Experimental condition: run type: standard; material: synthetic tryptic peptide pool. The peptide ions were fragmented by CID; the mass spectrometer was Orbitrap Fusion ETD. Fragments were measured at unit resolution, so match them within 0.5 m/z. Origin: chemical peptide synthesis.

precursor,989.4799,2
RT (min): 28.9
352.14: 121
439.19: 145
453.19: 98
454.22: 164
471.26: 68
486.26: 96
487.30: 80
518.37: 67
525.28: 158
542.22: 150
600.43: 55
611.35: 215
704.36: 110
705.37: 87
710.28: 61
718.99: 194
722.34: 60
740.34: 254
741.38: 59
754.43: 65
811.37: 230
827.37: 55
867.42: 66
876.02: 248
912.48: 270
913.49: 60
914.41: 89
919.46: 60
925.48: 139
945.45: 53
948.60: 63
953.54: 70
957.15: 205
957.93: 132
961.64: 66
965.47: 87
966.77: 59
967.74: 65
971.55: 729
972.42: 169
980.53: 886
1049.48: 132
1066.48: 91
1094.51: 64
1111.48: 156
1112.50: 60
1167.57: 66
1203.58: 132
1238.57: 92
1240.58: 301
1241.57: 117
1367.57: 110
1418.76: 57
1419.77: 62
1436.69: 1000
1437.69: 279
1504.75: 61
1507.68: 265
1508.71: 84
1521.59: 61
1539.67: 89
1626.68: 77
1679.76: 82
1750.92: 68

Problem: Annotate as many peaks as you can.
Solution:
ion	m/z
y3	352.14
y4	439.19
b5-H2O	453.19
b5-NH3	454.22
b5	471.26
b6-NH3	525.28
b6	542.22
y6	611.35
y14 2+	718.99
y7-H2O	722.34
y7	740.34
y7 M+1	741.38
y15 2+	754.43
y8	811.37
b9	867.42
y18 2+	876.02
y9	912.48
y9 M+1	913.49
y19 2+	925.48
y10-H2O	965.47
prec-H2O 2+	980.53
b11-NH3	1049.48
b11	1066.48
y11-NH3	1094.51
y11	1111.48
y11 M+1	1112.50
b12	1167.57
b13	1238.57
y12	1240.58
y12 M+1	1241.57
b14	1367.57
y14-H2O	1418.76
y14-NH3	1419.77
y14	1436.69
y14 M+1	1437.69
y15	1507.68
y15 M+1	1508.71
b16-H2O	1521.59
b16	1539.67
b17	1626.68
y17	1679.76
y18	1750.92

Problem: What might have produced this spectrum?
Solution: QVAGDAPVEQATAETASPVH
Match probability: 0.99

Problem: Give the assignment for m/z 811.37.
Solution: That peak, m/z 811.37, is y8: the last 8 residues (AETASPVH), charge 1+.

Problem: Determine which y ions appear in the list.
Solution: y3, y4, y6, y7, y8, y9, y11, y12, y14, y15, y17, y18 and y19.

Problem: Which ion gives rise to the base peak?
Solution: m/z 1436.69 represents y14, namely the last 14 residues (PVEQATAETASPVH), charge 1+.